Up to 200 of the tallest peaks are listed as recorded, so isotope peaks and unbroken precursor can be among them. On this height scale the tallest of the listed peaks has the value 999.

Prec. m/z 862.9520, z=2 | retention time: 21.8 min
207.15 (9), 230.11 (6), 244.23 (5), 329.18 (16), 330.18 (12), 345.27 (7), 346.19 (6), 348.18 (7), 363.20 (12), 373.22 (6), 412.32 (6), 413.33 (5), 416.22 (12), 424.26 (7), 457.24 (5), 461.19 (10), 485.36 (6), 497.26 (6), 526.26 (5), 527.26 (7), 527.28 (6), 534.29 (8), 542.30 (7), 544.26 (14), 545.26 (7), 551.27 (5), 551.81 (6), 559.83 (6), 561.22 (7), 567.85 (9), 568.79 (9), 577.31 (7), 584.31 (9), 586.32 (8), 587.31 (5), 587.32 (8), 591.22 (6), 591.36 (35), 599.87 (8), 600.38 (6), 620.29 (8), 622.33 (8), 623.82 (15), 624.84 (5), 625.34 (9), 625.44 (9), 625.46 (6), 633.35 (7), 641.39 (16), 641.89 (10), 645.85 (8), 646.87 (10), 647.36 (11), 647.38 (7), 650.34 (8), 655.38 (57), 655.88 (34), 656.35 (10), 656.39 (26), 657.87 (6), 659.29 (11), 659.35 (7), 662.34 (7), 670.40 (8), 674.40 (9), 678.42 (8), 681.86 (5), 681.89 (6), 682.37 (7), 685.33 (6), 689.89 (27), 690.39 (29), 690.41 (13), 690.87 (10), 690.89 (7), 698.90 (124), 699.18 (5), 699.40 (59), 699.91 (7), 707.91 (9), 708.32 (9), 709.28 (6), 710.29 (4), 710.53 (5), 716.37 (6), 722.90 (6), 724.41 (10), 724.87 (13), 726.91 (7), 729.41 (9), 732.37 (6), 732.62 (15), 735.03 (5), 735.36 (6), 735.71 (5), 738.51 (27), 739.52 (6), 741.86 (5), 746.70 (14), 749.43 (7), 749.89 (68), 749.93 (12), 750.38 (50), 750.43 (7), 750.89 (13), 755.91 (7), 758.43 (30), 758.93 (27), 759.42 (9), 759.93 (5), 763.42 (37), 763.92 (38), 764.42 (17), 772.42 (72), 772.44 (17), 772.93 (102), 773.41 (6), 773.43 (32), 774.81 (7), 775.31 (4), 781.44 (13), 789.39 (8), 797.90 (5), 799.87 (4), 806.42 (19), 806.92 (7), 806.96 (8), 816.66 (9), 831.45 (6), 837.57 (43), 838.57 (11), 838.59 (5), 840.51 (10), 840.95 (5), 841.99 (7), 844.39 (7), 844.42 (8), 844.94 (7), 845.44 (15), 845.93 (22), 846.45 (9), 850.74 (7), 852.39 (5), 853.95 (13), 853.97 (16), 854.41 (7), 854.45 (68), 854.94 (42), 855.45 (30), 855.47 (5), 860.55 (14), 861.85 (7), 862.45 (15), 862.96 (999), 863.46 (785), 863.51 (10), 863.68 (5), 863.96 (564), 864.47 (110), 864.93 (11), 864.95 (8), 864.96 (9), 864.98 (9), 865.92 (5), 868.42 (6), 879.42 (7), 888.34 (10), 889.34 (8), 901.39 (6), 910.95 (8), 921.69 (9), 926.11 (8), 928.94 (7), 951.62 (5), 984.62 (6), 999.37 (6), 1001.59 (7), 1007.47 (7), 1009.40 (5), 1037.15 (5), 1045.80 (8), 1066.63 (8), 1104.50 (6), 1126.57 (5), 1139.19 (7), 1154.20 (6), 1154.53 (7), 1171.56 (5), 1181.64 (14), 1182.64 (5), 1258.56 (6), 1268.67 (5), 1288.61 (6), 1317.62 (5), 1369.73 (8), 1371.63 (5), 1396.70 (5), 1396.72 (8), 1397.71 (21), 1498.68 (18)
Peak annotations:
329.18	y2 +FY
416.22	y3 +S
544.26	y4 +Q
659.29	y5 +D
888.34	y7 +ND
1498.68	y13
749.89	y13(2+)
806.42	y14(2+) +I
412.32	b4
625.44	b6 +GR
738.51	b7 +I
837.57	b8 +V
951.62	b9 +N
1066.63	b10 +D
1181.64	b11 +D
591.36	b11(2+)
655.38	b12(2+) +Q
1396.72	b13 +S
698.90	b13(2+)
772.42	b14(2+) +F
853.97	prec-18(2+)
739.52	b7 M+1
838.57	b8 M+1
1182.64	b11 M+1
Candidate: LIKGGRIVNDDQSFY
Probability correct: 0.99
PTMs: none | Molecular formula: C77H121N21O24 | Mass error: +0.1 ppm | Intensity explained: 12% | Protein: Dihydropyrimidinase-related protein 3 (DPYSL3, Q14195) | Location: 18-32 | Organism: Homo sapiens | Neutral mass: 1723.889 Da | Residues the ladder does not order: K3-G4, G5-R6

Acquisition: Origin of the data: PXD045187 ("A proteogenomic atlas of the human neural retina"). Sample organism: Homo sapiens. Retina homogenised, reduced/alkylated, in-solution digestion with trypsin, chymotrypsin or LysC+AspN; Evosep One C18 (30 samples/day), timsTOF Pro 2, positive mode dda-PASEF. Sample details: material: neural retina; clinical group: healthy (no visual impairment). Cleavage enzyme: chymotrypsin. Which instrument? timsTOF Pro 2. MS2 resolution: low (0.5 m/z tolerance).